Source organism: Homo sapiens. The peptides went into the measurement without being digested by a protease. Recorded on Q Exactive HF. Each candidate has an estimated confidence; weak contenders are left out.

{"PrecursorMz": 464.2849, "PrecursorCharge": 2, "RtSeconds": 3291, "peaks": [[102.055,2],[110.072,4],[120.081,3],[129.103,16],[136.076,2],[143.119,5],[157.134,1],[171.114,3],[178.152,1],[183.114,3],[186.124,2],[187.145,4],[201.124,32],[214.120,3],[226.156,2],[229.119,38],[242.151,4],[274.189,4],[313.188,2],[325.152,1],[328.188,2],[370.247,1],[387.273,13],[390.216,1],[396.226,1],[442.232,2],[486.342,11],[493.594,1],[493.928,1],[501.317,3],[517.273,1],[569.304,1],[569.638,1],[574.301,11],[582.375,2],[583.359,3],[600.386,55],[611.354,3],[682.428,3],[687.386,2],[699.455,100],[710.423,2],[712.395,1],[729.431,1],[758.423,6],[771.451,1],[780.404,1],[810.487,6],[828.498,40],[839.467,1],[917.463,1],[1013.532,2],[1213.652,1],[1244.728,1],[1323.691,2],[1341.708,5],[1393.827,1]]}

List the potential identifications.
* VEVNVIRV | 99%

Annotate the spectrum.
102.055 (imm. E), 186.124 (internal-VN-CO), 201.124 (a2), 214.120 (internal-VN), 229.119 (b2), 274.189 (y2), 313.188 (internal-VNV), 328.188 (b3), 370.247 (y3-NH3), 387.273 (y3), 442.232 (b4), 486.342 (y4), 583.359 (y5-NH3), 600.386 (y5), 682.428 (y6-NH3), 699.455 (y6), 810.487 (b7), 828.498 (y7)

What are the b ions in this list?
b2, b3, b4 and b7.

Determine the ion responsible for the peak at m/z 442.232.
That's b4 at m/z 442.232, in other words the first 4 residues (VEVN), charge 1+.

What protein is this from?
ATP-binding cassette sub-family C member 8 (ABCC8, Q09428), residues 185 to 192.

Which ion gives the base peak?
The peak at m/z 699.455 comes from y6, that is, the last 6 residues (VNVIRV), charge 1+.